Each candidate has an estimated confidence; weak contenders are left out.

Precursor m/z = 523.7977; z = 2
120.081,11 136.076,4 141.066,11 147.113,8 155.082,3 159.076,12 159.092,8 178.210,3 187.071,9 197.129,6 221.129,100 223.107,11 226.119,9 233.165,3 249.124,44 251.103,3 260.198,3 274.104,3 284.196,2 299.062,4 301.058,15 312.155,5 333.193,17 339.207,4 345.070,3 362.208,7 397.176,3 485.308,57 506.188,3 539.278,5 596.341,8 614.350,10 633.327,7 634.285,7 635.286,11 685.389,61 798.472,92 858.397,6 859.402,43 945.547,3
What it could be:
1. TFLAEPQLK 99%
Modifications: none; Intensity explained: 66%; Bonds covered: 7 of 8; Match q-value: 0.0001; Protein: receptor protein-tyrosine kinase (LOC113508407, A0A7E5X470); Location: 344-352; Organism: Trichoplusia ni; Order not shown by the fragments: P6-Q7
Ions assigned:
120.081 Imm-F
147.113 y1
221.129 a2
226.119 int PQ
249.124 b2
260.198 y2
362.208 b3
485.308 y4
596.341 y5-H2O
614.350 y5
685.389 y6
798.472 y7
945.547 y8

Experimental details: Organisms in this study: Spodoptera frugiperda and Trichoplusia ni. enzyme=trypsin. Note that fragments of known charge are reported as if singly charged.